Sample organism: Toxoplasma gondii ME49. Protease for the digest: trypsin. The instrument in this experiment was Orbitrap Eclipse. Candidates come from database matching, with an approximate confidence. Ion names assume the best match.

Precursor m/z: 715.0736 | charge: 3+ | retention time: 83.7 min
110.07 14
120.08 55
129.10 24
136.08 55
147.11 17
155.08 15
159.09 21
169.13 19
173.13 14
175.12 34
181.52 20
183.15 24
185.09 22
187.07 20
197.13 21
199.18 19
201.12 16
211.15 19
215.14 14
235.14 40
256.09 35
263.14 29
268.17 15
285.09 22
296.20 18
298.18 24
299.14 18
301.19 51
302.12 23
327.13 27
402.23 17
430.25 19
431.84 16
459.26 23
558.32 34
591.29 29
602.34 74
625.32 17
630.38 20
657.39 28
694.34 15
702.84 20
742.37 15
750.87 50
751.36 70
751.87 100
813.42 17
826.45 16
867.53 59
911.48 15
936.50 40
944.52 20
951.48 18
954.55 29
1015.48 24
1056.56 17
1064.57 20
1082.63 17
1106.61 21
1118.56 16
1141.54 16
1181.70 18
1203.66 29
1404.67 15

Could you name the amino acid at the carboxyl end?
Lysine, symbol K.

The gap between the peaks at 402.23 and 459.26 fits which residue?
The step is 57.03; glycine (G) has residue mass 57.02 and matches it.

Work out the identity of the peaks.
{"147.11": "y1 +K", "301.19": "y3 +PG", "402.23": "y4 +T", "459.26": "y5 +G", "558.32": "y6 +V", "657.39": "y7 +V", "867.53": "y9 +PI", "1082.63": "y11 +QS", "1181.70": "y12 +V", "263.14": "b2 +VY", "129.10": "y1-H2O", "944.52": "b9-H2O", "235.14": "a2", "296.20": "PVV internal", "298.18": "SPI internal", "136.08": "immonium Y"}

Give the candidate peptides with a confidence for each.
1. VYTTLTSPVVQSPIVVGTPGK | firm

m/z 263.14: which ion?
Ion: b2. m/z: 263.14. Corresponds to the first 2 residues (VY), charge 1+.